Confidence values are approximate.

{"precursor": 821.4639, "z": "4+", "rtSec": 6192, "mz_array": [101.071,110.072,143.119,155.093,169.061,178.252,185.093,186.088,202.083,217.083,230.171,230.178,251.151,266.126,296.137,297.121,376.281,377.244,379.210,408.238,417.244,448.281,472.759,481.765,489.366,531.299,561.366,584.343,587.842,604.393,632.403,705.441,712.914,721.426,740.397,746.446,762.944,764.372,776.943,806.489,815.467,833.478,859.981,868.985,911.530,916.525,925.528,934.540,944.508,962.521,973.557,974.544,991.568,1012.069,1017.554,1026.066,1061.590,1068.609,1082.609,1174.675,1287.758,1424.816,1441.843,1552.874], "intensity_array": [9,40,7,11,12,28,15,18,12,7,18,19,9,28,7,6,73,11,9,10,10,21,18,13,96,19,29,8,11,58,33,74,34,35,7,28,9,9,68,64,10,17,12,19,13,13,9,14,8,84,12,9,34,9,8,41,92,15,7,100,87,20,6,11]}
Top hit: [TMT6plex]-FALANSEVLIHQPSISGGLQGQTTDIK[TMT6plex], 99%
Modified residues: a TMT 6/10/11-plex tag on the N-terminus and a TMT 6/10/11-plex tag on K27; Elemental formula: C140[13C]8H242N36[15N]2O45; Theoretical neutral mass: 3281.8025 Da; Error: +7.3 ppm; Share of listed intensity explained: 82%; From protein: ATP-dependent Clp protease proteolytic subunit 1 (clpP1, Q250C6); Protein positions: 114-140; Measured neutral mass: 3281.826 Da
Fragment assignments: 101.07 is Imm-Q, 110.07 is Imm-H, 185.09 is internal-PS, 186.09 is internal-AN, 202.08 is internal-NS, 217.08 is internal-SE, 230.17 is intact tag, 251.15 is internal-IH, 266.13 is internal-HQ, 376.28 is y1+, 377.24 is b1+, 379.21 is internal-IHQ, 448.28 is b2+, 489.37 is y2+, 561.37 is b3+, 604.39 is y3+, 632.40 is b4+, 705.44 is y4+, 712.91 is b11++, 746.45 is b5+, 776.94 is b12++, 806.49 is y5+, 815.47 is b6-H2O+, 833.48 is b6+, 859.98 is b14-H2O++, 868.99 is b14++, 925.53 is b15++, 934.54 is y6+, 944.51 is b7-H2O+, 962.52 is b7+, 973.56 is y7-H2O+, 974.54 is y7-NH3+, 991.57 is y7+, 1017.55 is b18-NH3++, 1026.07 is b18++, 1061.59 is b8+, 1082.61 is b19++, 1174.68 is b9+, 1287.76 is b10+, 1424.82 is b11+, 1552.87 is b12+

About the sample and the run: The sample was obtained from Desulfitobacterium hafniense DCB-2. The protein sample was treated with trypsin for digestion. Instrument and fragmentation method: Orbitrap Fusion Lumos, HCD.